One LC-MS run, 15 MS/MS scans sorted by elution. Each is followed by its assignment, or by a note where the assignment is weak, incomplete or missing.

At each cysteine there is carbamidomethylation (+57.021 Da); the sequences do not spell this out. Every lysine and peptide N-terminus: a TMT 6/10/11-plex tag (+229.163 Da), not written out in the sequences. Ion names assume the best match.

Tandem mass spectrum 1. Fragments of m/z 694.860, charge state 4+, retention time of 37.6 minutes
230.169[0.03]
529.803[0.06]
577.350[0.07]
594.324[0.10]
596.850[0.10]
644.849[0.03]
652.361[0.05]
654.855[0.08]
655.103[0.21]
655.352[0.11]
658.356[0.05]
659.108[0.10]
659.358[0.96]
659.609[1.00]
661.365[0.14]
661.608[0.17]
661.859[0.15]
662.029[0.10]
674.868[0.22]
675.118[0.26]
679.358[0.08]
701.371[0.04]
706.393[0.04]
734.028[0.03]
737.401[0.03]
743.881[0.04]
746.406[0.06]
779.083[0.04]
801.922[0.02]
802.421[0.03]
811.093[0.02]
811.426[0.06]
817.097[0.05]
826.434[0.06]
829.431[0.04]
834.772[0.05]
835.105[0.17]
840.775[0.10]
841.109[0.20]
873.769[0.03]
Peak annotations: 661.365 = y7++, 596.850 = y6++, 594.324 = b6++, 679.358 = b8-H3PO4++, 577.350 = y3+, 529.803 = b5++, 746.406 = y9-H3PO4++, 652.361 = y7-H2O++, 706.393 = y4+, 743.881 = b9-H3PO4++, 644.849 = b7++, 230.169 = tag ion, 734.028 = b12+++
Peptide: NNNKEETS[Phospho]EKEENSK
How sure: 95%
Formula: C101[13C]16H195N26[15N]4O44P
Calculated mass: 2775.4099 Da

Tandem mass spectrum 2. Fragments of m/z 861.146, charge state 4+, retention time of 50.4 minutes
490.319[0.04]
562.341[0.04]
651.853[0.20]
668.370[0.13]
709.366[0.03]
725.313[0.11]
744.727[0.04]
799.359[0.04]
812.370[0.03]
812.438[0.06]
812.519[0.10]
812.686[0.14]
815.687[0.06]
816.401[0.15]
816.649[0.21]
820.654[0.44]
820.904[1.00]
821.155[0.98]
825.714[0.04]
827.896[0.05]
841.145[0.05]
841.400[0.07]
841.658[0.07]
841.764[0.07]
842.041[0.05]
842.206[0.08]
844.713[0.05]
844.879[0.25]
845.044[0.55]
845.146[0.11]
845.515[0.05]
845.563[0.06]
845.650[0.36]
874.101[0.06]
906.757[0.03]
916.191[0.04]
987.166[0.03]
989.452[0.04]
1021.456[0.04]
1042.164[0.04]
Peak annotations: 651.853 = y9++, 668.370 = y13+++, 725.313 = b4+, 845.146 = precursor-CH4SO++++, 1021.456 = b14-H3PO4++, 744.727 = y15+++, 562.341 = y3+, 709.366 = y10++
Peptide: GCYDM[Oxidation]NGS[Phospho]NDKVEDNVRQNEGEK
How sure: 90%
Formula: C128[13C]12H225N37[15N]3O54PS2
Calculated mass: 3440.5582 Da

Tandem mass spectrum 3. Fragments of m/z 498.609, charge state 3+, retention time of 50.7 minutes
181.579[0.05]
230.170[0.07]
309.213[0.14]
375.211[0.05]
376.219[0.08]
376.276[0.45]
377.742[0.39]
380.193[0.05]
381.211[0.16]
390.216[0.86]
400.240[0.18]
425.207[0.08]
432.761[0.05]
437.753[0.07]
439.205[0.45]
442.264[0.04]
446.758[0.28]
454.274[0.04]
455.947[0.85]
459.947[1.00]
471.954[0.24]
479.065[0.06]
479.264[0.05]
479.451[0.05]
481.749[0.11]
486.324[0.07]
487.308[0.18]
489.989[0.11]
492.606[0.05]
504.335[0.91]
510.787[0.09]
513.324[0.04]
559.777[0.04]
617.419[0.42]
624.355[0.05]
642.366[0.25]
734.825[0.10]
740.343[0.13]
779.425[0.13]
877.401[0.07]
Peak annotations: 504.335 = y2+, 390.216 = b5-H3PO4++, 376.276 = y1+, 439.205 = b5++, 617.419 = y3+, 377.742 = y4++, 446.758 = b6-H3PO4++, 642.366 = b4-H3PO4+, 487.308 = y2-NH3+, 400.240 = b2-H3PO4+, 309.213 = y3++, 740.343 = b4+, 779.425 = b5-H3PO4+, 510.787 = b7-H3PO4++, 230.170 = tag ion, 486.324 = y2-H2O+, 877.401 = b5+, 492.606 = precursor-H2O+++, 380.193 = LEH internal, 442.264 = y5++, 559.777 = b7++, 513.324 = b3-H3PO4+
Peptide: S[Phospho]TLEHIQK
How sure: 65%
Alternative assignments: ST[Phospho]LEHIQK, 35%
Too few site-determining ions to place the modification firmly.

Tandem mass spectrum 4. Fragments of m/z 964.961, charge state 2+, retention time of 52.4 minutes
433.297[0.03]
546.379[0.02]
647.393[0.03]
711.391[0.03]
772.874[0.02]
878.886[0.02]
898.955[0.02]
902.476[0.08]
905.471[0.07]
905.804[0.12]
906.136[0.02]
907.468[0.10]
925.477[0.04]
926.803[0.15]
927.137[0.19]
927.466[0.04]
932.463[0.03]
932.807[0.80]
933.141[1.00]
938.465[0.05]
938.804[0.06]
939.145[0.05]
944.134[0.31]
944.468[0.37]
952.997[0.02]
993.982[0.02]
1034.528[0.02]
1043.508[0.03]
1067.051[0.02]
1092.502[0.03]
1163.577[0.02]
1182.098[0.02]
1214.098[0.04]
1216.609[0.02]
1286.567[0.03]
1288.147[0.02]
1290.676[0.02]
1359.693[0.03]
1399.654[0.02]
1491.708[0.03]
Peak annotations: 433.297 = y2+, 772.874 = y12-H3PO4++, 546.379 = y3+
Peptide: GGES[Phospho]FSEENHIGK
How sure: 55%
Alternative assignments: GGESFS[Phospho]EENHIGK, 30%
Too few site-determining ions to place the modification firmly.

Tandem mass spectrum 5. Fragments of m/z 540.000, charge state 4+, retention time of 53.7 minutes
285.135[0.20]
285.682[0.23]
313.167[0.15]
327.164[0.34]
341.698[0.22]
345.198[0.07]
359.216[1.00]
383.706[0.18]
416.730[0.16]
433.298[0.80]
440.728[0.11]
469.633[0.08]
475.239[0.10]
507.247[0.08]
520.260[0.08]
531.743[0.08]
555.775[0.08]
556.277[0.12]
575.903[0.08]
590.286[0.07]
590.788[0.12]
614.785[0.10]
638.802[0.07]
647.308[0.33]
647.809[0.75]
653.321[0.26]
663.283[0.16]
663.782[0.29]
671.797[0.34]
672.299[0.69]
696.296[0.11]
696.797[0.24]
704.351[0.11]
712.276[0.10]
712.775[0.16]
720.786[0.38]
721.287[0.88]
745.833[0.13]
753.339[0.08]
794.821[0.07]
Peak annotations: 359.216 = y4++, 433.298 = y2+, 720.786 = b10++, 671.797 = b10-H3PO4++, 327.164 = b4++, 647.308 = y9-H3PO4++, 653.321 = b4+, 285.682 = y3++, 285.135 = FH internal, 383.706 = b5++, 416.730 = y5++, 712.775 = b10-NH3++ 13C, 696.296 = y9++, 440.728 = b6++, 712.276 = b10-NH3++, 475.239 = b7-H3PO4++, 555.775 = y7++, 590.286 = y8-H3PO4++, 345.198 = b1+
Peptide: DGNHINS[Phospho]YDDFHGK
How sure: 99%
Formula: C85[13C]8H136N23[15N]2O32P
Calculated mass: 2155.9730 Da

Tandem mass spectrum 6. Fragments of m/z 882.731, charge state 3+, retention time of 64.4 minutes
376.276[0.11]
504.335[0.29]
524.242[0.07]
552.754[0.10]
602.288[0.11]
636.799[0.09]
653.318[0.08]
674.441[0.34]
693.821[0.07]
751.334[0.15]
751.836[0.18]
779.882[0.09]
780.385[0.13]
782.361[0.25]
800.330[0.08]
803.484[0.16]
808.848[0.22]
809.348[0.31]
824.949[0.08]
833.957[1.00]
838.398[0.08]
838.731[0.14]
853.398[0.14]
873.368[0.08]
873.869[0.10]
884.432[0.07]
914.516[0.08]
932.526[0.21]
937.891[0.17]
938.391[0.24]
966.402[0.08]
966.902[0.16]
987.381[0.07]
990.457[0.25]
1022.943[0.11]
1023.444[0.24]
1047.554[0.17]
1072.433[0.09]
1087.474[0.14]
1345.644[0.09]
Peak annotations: 674.441 = y4+, 809.348 = b13-H3PO4++ 13C, 504.335 = y2+, 990.457 = b6+, 782.361 = b4+, 938.391 = b15-H3PO4++ 13C, 1023.444 = b17-H3PO4++ 13C, 808.848 = b13-H3PO4++, 932.526 = y6+, 751.836 = b12-H3PO4++ 13C, 1047.554 = y7+, 937.891 = b15-H3PO4++, 966.902 = b16-H3PO4++ 13C, 803.484 = y5+, 751.334 = b12-H3PO4++, 853.398 = b5+, 780.385 = y13-H3PO4++ 13C, 602.288 = b9++, 376.276 = y1+, 1022.943 = b17-H3PO4++, 552.754 = b8++, 873.869 = b14-H3PO4++ 13C, 779.882 = y13-H3PO4++, 1345.644 = y10-H3PO4+, 636.799 = b10-H3PO4++, 800.330 = b12++, 966.402 = b16-H3PO4++, 914.516 = y6-H2O+, 873.368 = b14-H3PO4++, 653.318 = b3+, 693.821 = b11-H3PO4++, 524.242 = b7++
Peptide: MYEEAHGGVS[Phospho]NDDEEGIQK
How sure: 99%
Formula: C102[13C]8H171N26[15N]2O43PS
Calculated mass: 2645.1722 Da

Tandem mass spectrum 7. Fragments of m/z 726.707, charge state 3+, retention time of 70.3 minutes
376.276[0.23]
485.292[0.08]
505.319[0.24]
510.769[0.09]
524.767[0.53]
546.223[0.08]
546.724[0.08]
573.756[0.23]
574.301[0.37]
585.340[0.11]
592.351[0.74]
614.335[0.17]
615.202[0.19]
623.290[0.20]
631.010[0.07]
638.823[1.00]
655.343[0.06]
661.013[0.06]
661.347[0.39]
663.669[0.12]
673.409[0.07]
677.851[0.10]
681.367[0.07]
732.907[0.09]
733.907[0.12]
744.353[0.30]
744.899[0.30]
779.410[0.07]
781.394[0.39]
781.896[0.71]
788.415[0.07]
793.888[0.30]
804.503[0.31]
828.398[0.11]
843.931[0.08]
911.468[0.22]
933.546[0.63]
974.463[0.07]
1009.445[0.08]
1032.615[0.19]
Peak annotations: 638.823 = b10-H3PO4++, 592.351 = y3+, 933.546 = y6+, 524.767 = b8-H3PO4++, 574.301 = b9-H3PO4++, 804.503 = y5+, 744.353 = b11++, 744.899 = b12-H3PO4++, 793.888 = b12++, 505.319 = y2+, 573.756 = b8++, 376.276 = y1+, 911.468 = b7-H3PO4+, 623.290 = b9++, 1032.615 = y7+, 614.335 = b4-H3PO4+, 733.907 = y11++, 828.398 = b13-H2O++, 585.340 = y8++, 1009.445 = b7+, 485.292 = b3-H3PO4+, 788.415 = b13-H3PO4++, 673.409 = y4-H2O+
Peptide: SVS[Phospho]EPAEHVEIVSEK
How sure: 55%
Alternative assignments: S[Phospho]VSEPAEHVEIVSEK, 45%
Too few site-determining ions to place the modification firmly.

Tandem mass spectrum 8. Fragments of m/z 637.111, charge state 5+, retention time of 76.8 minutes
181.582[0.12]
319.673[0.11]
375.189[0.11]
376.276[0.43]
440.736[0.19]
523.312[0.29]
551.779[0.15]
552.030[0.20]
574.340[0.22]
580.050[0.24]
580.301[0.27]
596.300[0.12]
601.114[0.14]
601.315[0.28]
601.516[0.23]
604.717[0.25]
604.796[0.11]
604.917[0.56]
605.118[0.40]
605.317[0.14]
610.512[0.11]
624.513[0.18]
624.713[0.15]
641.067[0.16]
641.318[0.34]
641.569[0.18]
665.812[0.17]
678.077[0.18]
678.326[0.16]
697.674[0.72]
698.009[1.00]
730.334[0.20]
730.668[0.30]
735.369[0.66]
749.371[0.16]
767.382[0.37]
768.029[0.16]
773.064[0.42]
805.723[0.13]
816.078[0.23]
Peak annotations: 376.276 = y1+, 767.382 = y4+, 730.668 = b13+++ 13C, 523.312 = y2+, 574.340 = y3-CH4SO+, 730.334 = b13+++, 440.736 = y5++, 768.029 = b14+++, 749.371 = y4-H2O+, 805.723 = b15+++, 596.300 = b3+, 319.673 = y3++, 375.189 = y4-H2O++
Peptide: HNDKLS[Phospho]CEEDREHILEDM[Oxidation]K
How sure: 90%
Formula: C121[13C]12H217N33[15N]3O47PS2
Calculated mass: 3180.5190 Da

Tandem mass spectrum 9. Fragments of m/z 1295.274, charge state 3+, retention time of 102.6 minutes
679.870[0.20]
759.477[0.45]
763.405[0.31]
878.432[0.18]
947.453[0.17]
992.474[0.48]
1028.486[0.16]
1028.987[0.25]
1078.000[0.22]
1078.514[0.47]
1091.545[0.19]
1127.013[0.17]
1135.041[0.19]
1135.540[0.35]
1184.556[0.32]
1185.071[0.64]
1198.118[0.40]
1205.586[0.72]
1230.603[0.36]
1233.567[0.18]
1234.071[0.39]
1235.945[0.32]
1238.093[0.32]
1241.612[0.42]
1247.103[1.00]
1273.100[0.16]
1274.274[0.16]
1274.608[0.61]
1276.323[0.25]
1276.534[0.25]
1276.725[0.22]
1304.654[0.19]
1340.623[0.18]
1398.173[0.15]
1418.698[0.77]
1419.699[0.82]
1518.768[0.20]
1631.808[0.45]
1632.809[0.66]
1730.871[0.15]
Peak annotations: 1419.699 = y10+ 13C, 1418.698 = y10+, 1205.586 = y8+, 1632.809 = y12+ 13C, 992.474 = y6+, 759.477 = b3+, 1631.808 = y12+, 1234.071 = b17++ 13C, 1135.540 = b16-H3PO4++ 13C, 763.405 = y4+, 1028.987 = b14-H3PO4++ 13C, 679.870 = b9-H3PO4++, 1135.041 = b16-H3PO4++, 1304.654 = y9+, 1091.545 = y7+, 878.432 = y5+, 1233.567 = b17++, 1127.013 = b15++, 1028.486 = b14-H3PO4++, 1730.871 = y13+
Peptide: KGDNTS[Phospho]LSDM[Oxidation]EEEYVNVNVNVNDEEEK
How sure: 35%
Alternative assignments: KGDNTSLS[Phospho]DM[Oxidation]EEEYVNVNVNVNDEEEK, 35%; KGDNT[Phospho]SLSDM[Oxidation]EEEYVNVNVNVNDEEEK, 15%
Too few site-determining ions to place the modification firmly.

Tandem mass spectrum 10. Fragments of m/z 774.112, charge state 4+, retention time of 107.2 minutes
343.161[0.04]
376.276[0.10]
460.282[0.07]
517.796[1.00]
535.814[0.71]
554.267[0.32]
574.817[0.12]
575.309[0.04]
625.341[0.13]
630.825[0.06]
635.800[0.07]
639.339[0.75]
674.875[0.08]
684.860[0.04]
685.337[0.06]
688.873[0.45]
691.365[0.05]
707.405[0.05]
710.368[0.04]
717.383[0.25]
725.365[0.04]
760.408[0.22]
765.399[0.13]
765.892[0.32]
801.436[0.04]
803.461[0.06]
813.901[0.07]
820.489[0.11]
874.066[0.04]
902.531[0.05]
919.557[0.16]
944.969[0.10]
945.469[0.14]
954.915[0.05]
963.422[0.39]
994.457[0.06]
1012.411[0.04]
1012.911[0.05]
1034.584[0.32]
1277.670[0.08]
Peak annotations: 535.814 = y6++, 963.422 = b14-H3PO4++, 554.267 = b7++, 945.469 = y13-H3PO4++ 13C, 376.276 = y1+, 944.969 = y13-H3PO4++, 813.901 = y11-H3PO4++, 635.800 = b8++, 685.337 = b9++, 1012.911 = b14++ 13C, 684.860 = y9-H3PO4++, 1012.411 = b14++, 801.436 = y4+
Peptide: RDNEFTDYVEENS[Phospho]DIRFYDK
How sure: 90%
Formula: C127[13C]8H200N31[15N]2O48P
Calculated mass: 3092.4170 Da

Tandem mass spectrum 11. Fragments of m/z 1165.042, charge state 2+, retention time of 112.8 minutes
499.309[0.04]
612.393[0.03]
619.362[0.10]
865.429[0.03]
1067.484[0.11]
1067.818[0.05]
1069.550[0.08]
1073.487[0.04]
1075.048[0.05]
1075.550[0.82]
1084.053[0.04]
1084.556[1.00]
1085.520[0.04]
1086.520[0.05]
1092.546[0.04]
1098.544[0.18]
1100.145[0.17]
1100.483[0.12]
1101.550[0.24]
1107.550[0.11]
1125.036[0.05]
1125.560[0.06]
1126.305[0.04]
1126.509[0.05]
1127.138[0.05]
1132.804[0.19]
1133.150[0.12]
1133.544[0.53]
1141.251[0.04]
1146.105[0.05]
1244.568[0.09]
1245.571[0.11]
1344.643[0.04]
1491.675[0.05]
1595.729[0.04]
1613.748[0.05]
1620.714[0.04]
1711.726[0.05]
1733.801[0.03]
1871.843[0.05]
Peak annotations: 1067.484 = b7-H2O+, 1245.571 = y8+ 13C, 619.362 = y3+, 1244.568 = y8+, 1086.520 = b7+ 13C, 1085.520 = b7+, 499.309 = b3-H3PO4+, 865.429 = y5+, 612.393 = b4-H3PO4+
Peptide: ISS[Phospho]IEM[Oxidation]VSYEMDENK
How sure: 45%
Alternative assignments: IS[Phospho]SIEM[Oxidation]VSYEMDENK, 45%
Too few site-determining ions to place the modification firmly.

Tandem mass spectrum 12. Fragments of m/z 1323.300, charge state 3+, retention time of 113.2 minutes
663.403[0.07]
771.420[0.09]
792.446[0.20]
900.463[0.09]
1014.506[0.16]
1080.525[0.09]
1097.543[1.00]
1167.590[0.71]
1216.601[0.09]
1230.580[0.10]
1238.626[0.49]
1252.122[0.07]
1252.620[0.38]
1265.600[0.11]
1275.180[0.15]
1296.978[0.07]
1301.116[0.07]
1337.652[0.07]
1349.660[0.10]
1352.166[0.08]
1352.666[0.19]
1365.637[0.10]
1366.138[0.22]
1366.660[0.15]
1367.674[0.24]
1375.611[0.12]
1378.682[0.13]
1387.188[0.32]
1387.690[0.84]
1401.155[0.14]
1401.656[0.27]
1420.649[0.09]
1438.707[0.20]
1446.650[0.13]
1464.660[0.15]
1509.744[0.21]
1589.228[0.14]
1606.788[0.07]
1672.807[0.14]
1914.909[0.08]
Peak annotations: 1097.543 = b8-H3PO4+, 1387.690 = y22++ 13C, 1167.590 = y7+, 1238.626 = y8+, 1252.620 = y19++, 1387.188 = y22++, 1401.656 = b23++ 13C, 1367.674 = y9+, 1366.138 = b22++ 13C, 1509.744 = y11+, 1438.707 = y10+, 792.446 = y4+, 1352.666 = b23-H3PO4++ 13C, 1014.506 = b7+, 1464.660 = b11+, 1672.807 = y12+, 1401.155 = b23++, 1378.682 = y22-NH3++, 1446.650 = b11-H2O+, 1375.611 = b10-H2O+, 1265.600 = b20++, 1365.637 = b22++, 1349.660 = y9-H2O+, 771.420 = b5+, 900.463 = b6+, 1216.601 = b20-H3PO4++, 1914.909 = y14+, 1352.166 = b23-H3PO4++, 1252.122 = b21-H3PO4++, 1301.116 = b21++, 663.403 = y3+
Peptide: NLANEENT[Phospho]PTAPHLIENQYAAEAPYDEWTK
How sure: 90%
Formula: C167[13C]8H262N41[15N]2O60P
Calculated mass: 3966.8719 Da

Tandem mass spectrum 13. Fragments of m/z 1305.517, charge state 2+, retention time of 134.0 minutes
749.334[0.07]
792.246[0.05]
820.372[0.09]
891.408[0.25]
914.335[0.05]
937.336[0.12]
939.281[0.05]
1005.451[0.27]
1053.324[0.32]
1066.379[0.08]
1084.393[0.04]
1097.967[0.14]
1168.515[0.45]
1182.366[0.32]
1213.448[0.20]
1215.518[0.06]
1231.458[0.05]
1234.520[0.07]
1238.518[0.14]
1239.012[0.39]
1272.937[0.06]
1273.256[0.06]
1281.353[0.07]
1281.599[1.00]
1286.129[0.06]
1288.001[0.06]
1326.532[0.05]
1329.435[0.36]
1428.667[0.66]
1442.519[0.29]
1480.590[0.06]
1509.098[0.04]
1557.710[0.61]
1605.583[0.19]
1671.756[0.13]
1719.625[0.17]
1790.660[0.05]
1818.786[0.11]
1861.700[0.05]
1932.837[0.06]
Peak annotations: 1281.599 = b9+, 1428.667 = b10+, 1557.710 = b11+, 1168.515 = b8+, 1329.435 = y10+, 1053.324 = y8+, 1182.366 = y9+, 1442.519 = y11+, 1005.451 = b7+, 891.408 = b6+, 1605.583 = y12+, 1719.625 = y13+, 1671.756 = b12+, 1818.786 = b13+, 820.372 = b5+, 749.334 = b4+, 1932.837 = b14+, 1231.458 = y10-H3PO4+, 939.281 = y7+, 1861.700 = y15+, 1790.660 = y14+, 792.246 = y6+, 1084.393 = y9-H3PO4+
Peptide: NEEM[Oxidation]AANYLFENM[Oxidation]NDFTS[Phospho]E
How sure: 65%
Alternative assignments: NEEM[Oxidation]AANYLFENM[Oxidation]NDFT[Phospho]SE, 35%
Too few site-determining ions to place the modification firmly.

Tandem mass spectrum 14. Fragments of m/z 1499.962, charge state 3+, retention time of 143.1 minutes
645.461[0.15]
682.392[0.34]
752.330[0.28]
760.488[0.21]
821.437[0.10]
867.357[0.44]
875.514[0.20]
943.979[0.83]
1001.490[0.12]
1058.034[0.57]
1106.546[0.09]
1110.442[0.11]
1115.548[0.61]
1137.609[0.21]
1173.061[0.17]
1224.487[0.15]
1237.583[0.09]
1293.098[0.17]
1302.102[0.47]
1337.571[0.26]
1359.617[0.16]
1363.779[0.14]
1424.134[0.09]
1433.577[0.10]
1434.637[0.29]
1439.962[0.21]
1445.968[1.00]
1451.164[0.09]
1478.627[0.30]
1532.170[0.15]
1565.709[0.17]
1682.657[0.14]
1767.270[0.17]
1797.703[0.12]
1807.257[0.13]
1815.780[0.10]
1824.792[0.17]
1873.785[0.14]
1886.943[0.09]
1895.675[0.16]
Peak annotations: 943.979 = y13++, 1115.548 = y16++, 1058.034 = y15++, 1302.102 = y19++, 867.357 = b5+, 682.392 = y9++, 1478.627 = precursor-CH4SO+++, 752.330 = b4+, 1337.571 = b9+, 1137.609 = y7+, 760.488 = y4+, 875.514 = y5+, 1824.792 = y28-H3PO4++, 1767.270 = y27-H3PO4++, 1173.061 = y17++, 1293.098 = y19-H2O++, 1895.675 = b13+, 1359.617 = y20++, 645.461 = y3+, 1532.170 = y23-H3PO4++, 1224.487 = b8+, 1873.785 = y28++, 1363.779 = y9+, 1682.657 = b12-H3PO4+, 1807.257 = y27-H2O++, 1797.703 = b13-H3PO4+, 1001.490 = y14++, 1110.442 = b7+, 821.437 = y11++, 1237.583 = y18++, 1886.943 = y13+, 1106.546 = y16-H2O++, 1424.134 = y21++
Peptide: DYEDDENNIM[Oxidation]S[Phospho]EDEEDDLDMNYDLIFDDDRLK
How sure: 99%
Formula: C179[13C]8H280N41[15N]2O79PS2
Calculated mass: 4496.8603 Da

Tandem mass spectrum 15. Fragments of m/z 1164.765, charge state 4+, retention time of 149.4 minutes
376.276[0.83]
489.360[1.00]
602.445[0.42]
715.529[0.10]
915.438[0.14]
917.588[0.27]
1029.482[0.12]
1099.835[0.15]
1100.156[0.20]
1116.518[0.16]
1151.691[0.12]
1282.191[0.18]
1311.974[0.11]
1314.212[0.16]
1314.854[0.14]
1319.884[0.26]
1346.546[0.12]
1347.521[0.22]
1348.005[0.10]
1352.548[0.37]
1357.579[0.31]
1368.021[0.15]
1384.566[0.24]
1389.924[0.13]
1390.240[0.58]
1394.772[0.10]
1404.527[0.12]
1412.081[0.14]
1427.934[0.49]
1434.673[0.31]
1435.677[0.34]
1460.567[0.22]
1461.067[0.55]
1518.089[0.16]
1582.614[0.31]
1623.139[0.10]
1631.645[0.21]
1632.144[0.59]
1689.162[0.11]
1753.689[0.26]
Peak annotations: 489.360 = y2+, 376.276 = y1+, 1632.144 = b26++ 13C, 1461.067 = b23++ 13C, 602.445 = y3+, 1435.677 = b10+ 13C, 1434.673 = b10+, 917.588 = y6+, 1460.567 = b23++, 1631.645 = b26++, 915.438 = b6+, 1151.691 = y8+, 1029.482 = b7+, 715.529 = y4+, 1394.772 = y10+, 1623.139 = b26-NH3++
Peptide: NNNDEVNEYIS[Phospho]EGEGEHS[Phospho]DGNNINEVNESFSDLLLK
How sure: 80%

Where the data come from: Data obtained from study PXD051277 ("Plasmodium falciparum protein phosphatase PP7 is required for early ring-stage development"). In terms of species, the sample is from Plasmodium falciparum 3D7. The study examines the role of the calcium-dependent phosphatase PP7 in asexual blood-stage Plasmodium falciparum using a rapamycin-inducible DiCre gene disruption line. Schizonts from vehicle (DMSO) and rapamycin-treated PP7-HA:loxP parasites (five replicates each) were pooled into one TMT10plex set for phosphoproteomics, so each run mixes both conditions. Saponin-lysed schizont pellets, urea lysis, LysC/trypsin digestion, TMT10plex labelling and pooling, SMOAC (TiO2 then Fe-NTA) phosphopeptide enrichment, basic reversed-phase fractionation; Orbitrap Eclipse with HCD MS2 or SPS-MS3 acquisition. Sample details: strain: 3D7 DiCre PP7-HA:loxP; material: schizonts (saponin-lysed parasite pellet); medium: RPMI 1640 with Albumax II in human erythrocytes; extract: SMOAC phosphopeptide enrichment, basic reversed-phase fractionation; tmt channels: vehicle (DMSO) vs rapamycin-induced PP7 disruption, 5 each; fraction: fraction 4. Peptides were produced with trypsin as the protease. Tandem mass spectra were obtained on Orbitrap Eclipse by means of CID fragmentation.